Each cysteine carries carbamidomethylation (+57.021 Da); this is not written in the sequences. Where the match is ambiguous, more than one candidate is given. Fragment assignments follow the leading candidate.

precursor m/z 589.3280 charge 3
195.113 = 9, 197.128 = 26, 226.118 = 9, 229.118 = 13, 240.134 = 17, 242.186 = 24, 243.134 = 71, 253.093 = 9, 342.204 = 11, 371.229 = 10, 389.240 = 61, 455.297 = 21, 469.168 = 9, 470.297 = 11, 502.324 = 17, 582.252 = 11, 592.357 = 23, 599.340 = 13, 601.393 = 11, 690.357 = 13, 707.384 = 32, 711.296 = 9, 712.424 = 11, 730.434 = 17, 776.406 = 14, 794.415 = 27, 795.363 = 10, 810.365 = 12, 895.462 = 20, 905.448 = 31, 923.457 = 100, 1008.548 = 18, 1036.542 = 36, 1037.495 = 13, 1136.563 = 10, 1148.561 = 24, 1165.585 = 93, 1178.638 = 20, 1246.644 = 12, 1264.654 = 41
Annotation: 226.118 -> b(2)-NH3, 229.118 -> int. EV, 242.186 -> int. IK, 243.134 -> y(2)-H2O, 253.093 -> int. HD, 342.204 -> int. IEV, 371.229 -> y(3)-H2O, 389.240 -> y(3), 455.297 -> b(4), 469.168 -> int. HDSE, 470.297 -> int. EVIK, 502.324 -> y(4), 592.357 -> b(5), 601.393 -> y(5), 690.357 -> b(6)-NH3, 707.384 -> b(6), 712.424 -> y(6)-H2O, 730.434 -> y(6), 776.406 -> b(7)-H2O, 794.415 -> b(7), 895.462 -> a(8), 905.448 -> b(8)-H2O, 923.457 -> b(8), 1008.548 -> a(9), 1036.542 -> b(9), 1148.561 -> b(10)-NH3, 1165.585 -> b(10), 1246.644 -> b(11)-H2O, 1264.654 -> b(11)
What it could be:
  KNVIHDSEIEVIKEL, confident, 99%
Mods: none
Elemental formula: C78H132N20O26
Theoretical neutral mass: 1764.9622 Da
Share of listed intensity explained: 84%
Precursor neutral mass: 1764.962 Da
Residues whose order the peaks leave open: K1-I4, K13-L15

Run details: Source organism: Caenorhabditis elegans. The sample: strain: syp-4::ha(ie29); gfp::cosa-1(meIs8); genotype: HA-tagged SYP-4, GFP-tagged COSA-1; material: meiotic nuclei from germline; time: young adult (48 hours after L1); medium: peptone-enriched nematode growth medium with E. coli OP50; treatment: bait: anti-HA antibody (SYP-4::HA); extract: anti-HA immunoprecipitation, in-gel digestion. Proteins were digested with chymotrypsin.